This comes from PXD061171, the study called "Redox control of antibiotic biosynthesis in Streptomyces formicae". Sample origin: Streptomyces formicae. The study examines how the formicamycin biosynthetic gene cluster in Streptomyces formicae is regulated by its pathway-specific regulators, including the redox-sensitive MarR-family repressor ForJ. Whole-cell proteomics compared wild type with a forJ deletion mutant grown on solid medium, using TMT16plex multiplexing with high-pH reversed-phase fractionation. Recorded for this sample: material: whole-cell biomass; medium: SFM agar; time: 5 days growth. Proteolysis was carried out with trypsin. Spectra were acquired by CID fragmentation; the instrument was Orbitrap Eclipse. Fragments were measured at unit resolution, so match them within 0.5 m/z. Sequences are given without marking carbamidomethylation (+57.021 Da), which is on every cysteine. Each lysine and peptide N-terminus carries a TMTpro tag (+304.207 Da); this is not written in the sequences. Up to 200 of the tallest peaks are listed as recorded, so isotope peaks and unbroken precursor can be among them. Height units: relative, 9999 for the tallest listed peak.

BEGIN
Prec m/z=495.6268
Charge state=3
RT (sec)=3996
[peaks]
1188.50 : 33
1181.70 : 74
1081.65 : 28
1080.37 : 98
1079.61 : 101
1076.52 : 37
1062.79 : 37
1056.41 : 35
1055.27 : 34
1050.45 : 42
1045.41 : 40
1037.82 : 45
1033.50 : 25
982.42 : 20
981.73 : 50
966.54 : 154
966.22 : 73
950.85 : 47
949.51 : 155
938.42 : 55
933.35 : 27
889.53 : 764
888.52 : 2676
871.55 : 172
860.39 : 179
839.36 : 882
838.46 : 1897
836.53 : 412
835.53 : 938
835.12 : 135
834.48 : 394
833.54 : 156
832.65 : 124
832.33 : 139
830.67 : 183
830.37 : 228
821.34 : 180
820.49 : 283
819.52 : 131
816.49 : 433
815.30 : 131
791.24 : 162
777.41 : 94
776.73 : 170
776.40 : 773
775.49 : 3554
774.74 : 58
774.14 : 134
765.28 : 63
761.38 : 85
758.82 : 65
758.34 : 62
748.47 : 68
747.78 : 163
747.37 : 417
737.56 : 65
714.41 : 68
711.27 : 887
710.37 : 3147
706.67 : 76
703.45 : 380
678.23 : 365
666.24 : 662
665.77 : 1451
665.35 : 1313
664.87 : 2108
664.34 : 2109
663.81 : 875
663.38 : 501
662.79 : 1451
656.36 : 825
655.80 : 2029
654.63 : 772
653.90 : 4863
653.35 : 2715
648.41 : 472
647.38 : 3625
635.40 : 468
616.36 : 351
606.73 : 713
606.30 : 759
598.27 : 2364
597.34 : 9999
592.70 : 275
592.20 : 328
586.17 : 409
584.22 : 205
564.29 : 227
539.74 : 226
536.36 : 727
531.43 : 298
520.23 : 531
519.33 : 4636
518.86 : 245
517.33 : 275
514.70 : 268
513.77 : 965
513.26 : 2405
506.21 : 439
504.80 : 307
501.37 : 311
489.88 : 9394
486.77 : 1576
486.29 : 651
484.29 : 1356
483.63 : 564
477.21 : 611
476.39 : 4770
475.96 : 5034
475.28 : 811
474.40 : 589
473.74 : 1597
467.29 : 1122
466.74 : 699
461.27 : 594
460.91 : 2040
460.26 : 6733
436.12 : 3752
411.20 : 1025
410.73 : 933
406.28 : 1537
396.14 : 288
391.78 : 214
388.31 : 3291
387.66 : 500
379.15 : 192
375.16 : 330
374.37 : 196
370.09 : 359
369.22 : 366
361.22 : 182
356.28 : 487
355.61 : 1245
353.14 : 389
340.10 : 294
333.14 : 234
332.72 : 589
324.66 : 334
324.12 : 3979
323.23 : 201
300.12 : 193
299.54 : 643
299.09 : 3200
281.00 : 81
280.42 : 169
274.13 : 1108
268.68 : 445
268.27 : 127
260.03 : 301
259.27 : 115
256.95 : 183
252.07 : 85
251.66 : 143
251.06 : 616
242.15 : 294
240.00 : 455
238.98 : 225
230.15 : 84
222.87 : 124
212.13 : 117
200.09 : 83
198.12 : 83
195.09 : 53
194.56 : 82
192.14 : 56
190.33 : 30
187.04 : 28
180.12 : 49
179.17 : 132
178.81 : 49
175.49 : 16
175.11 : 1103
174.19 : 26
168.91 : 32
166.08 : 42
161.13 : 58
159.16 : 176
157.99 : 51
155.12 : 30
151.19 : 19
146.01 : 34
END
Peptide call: TLQQLHWVR, probability 99%
Chemical formula: C62[13C]7H110N18[15N]2O16
Theoretical neutral mass: 1483.8584 Da
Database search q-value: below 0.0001
Organism: Streptomyces formicae
Precursor neutral mass: 1483.859 Da
Marked peaks: 175.11 y1 | 274.13 y2 | 299.09 y4 2+ | 355.61 y5 2+ | 388.31 b4 2+ | 406.28 b1 | 460.26 y3 | 489.88 parent-H2O 3+ | 501.37 b2-H2O | 513.26 b6 2+ | 519.33 b2 | 520.23 b2 isotope | 597.34 y4 | 598.27 y4 isotope | 606.30 b7 2+ | 647.38 b3 | 648.41 b3 isotope | 655.80 b8 2+ | 710.37 y5 | 711.27 y5 isotope | 775.49 b4 | 776.40 b4 isotope | 838.46 y6 | 839.36 y6 isotope | 888.52 b5 | 889.53 b5 isotope